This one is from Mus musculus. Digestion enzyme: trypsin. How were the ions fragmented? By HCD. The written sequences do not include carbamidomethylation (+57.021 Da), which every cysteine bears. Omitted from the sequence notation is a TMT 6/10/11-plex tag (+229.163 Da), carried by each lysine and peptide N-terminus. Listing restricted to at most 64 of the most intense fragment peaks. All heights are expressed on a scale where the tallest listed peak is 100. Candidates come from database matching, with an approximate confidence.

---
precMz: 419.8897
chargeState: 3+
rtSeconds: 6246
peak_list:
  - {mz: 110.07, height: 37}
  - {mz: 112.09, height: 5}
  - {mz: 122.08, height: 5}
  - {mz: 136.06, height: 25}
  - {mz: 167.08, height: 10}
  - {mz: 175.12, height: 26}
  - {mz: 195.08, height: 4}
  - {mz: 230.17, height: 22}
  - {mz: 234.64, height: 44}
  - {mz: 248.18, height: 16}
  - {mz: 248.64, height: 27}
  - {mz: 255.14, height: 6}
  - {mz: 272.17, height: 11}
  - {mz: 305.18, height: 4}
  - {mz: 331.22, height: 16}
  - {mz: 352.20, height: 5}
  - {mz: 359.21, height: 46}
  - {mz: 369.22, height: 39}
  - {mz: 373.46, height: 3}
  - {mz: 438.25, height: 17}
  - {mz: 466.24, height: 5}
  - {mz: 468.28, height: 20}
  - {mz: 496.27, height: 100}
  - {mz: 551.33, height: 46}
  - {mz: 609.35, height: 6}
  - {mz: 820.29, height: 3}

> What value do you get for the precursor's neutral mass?
1256.647 Da, found by subtracting 1.00728 from the m/z and multiplying the difference by 3.

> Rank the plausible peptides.
EHLLS[+79.9663]PPR
Match confidence: 99%
Competing matches: none

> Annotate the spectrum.
y1 = 175.12, y2 = 272.17, y3 = 369.22, b1 = 359.21, b2 = 496.27, b2^2 = 248.64, b3 = 609.35, b3^2 = 305.18, y2-17 = 255.14, y3-17 = 352.20, y4-98 = 438.25, y5-98 = 551.33, a1 = 331.22, a2 = 468.28, imm(H) = 110.07, imm(R-17) = 112.09, whole tag = 230.17

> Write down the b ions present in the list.
b1, b2 and b3.

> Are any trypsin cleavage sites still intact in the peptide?
There are none.